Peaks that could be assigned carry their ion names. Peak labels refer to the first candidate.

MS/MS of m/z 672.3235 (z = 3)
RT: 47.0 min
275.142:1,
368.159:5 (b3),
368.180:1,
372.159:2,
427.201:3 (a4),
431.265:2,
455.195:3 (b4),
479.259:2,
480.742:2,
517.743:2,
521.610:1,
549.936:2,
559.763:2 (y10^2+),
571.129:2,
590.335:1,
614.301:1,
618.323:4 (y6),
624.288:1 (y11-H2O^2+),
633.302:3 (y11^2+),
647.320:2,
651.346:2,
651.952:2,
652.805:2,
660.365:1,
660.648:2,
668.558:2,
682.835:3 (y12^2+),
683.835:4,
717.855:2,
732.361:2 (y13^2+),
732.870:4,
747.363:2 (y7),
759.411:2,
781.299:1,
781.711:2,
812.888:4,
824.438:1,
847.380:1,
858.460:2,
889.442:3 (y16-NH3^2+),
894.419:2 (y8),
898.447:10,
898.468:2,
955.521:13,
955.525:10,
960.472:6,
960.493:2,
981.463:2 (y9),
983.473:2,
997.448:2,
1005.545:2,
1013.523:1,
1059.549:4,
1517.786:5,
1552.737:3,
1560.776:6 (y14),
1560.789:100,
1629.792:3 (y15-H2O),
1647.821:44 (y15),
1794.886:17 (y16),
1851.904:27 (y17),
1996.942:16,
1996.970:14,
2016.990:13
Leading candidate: YGFSPVVFHSFQ[+0.9840]TVGGER
Certainty: very strong
Share of listed intensity explained: 34% | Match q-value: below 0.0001 | Protein's organism: Chryseobacterium nematophagum

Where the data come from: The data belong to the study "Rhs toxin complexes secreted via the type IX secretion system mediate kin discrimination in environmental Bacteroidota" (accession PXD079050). The sample was sourced from Chryseobacterium nematophagum. Digested with trypsin. Instrument used: timsTOF HT.